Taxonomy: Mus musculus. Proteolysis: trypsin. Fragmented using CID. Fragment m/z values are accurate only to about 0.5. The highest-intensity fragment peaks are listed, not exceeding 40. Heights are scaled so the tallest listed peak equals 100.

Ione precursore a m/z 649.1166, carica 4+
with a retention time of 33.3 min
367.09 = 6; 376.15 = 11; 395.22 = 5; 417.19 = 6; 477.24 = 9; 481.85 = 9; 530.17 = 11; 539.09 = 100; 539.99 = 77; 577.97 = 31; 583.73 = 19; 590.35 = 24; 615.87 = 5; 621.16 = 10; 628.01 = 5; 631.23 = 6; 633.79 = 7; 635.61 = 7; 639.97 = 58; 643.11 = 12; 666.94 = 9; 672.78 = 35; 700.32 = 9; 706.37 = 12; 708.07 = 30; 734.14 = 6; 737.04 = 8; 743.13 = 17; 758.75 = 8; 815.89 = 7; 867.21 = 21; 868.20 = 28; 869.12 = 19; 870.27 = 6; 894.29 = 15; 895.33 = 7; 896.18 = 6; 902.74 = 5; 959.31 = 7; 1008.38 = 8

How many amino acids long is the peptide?
It has 18 residues.

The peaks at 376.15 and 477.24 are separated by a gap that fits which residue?
That is a gap of 101.09, so it matches threonine (T) (residue mass 101.05).

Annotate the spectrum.
367.09: b1, 376.15: y1, 395.22: b5 2+, 477.24: y2, 583.73: b12 3+, 590.35: b9 2+, 639.97: b14 3+, 672.78: b15 3+, 706.37: b16 3+, 708.07: y9 2+, 743.13: y17 3+, 758.75: y10 2+, 815.89: y11 2+

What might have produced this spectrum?
[TMT6plex]-HPPVESSDTPK[TMT6plex]DPAVTTK[TMT6plex]
Probability: 99%

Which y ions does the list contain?
y1, y2, y9, y10, y11 and y17.

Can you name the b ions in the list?
b1, b5, b9, b12, b14, b15 and b16.

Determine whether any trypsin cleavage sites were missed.
Missed after K11; count 1.